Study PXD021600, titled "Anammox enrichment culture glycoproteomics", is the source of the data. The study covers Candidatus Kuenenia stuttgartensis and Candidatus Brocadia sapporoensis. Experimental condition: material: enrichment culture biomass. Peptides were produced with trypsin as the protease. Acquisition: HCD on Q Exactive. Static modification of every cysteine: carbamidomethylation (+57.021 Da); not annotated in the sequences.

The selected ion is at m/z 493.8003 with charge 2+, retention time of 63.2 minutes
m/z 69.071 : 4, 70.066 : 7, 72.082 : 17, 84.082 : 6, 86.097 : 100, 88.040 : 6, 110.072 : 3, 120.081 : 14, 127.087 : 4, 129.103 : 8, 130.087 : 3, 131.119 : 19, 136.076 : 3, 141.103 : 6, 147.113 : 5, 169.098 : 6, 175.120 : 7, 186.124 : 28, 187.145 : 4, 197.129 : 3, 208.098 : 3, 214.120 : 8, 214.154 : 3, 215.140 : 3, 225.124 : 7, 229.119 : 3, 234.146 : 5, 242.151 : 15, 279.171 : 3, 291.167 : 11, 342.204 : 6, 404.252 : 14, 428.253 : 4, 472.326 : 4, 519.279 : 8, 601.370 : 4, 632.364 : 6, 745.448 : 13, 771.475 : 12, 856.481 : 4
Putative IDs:
1. IQLLDLGSK | almost certain
Mass error: +5.3 ppm
Matched intensity: 59%
Bonds covered: 7 of 8
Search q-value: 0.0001
Neutral mass: 985.586 Da
Order not fixed by the main ion series: I1-Q2
Identified fragments: Imm-K-17 at 84.082, Imm-L/I at 86.097, Imm-D at 88.040, y1-18 at 129.103, y1-17 at 130.087, y1 at 147.113, a2 at 214.154, b2-17 at 225.124, internal-LD at 229.119, y2 at 234.146, b2 at 242.151, y3 at 291.167, internal-LLD at 342.204, y4 at 404.252, y8-18^2+ at 428.253, y5 at 519.279, y6 at 632.364, y7 at 745.448, y8-17 at 856.481